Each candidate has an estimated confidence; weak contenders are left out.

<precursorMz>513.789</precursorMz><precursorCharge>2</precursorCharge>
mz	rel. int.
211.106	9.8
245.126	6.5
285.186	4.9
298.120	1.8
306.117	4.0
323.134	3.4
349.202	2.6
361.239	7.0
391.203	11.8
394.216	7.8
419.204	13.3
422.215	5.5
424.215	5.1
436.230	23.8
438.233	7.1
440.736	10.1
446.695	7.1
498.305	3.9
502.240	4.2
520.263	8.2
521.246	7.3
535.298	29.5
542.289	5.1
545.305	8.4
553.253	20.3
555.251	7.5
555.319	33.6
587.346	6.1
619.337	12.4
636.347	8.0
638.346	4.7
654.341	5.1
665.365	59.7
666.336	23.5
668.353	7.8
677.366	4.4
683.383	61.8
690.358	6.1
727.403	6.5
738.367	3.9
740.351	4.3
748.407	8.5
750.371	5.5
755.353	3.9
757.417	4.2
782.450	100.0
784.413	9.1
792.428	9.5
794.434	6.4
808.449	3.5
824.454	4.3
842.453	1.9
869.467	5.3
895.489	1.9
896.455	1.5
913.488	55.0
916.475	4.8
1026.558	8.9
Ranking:
  LMVQGHLTK: 99%
Modified residues: none
Chemical formula: C45H79N13O12S
Bonds covered: 7 of 8
Taxon: Mus musculus
Neutral mass: 1025.563 Da
Matched peaks: 361.239: y(3)+; 422.215: int. VQGH; 436.230: int. QGHL; 440.736: b(8)++; 498.305: y(4)+; 555.319: y(5)+; 638.346: a(6)+; 665.365: y(6)-H2O+; 666.336: b(6)+; 683.383: y(6)+; 782.450: y(7)+; 895.489: y(8)-H2O+; 896.455: y(8)-NH3+; 913.488: y(8)+

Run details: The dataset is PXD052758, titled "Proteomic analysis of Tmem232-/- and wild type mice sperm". Sample source (organism): Mus musculus. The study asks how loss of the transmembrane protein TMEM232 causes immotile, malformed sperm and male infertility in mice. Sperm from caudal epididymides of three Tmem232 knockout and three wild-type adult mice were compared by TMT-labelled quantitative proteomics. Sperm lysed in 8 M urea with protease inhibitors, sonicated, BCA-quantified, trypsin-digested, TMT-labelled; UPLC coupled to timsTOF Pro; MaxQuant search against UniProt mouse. Recorded for this sample: material: sperm from caudal epididymis; time: 8 weeks old; multiplexed genotypes: Tmem232 knockout and wild type. Proteins were proteolysed with trypsin. Tandem mass spectra were obtained on timsTOF Pro. Note that fragments of known charge are reported as if singly charged.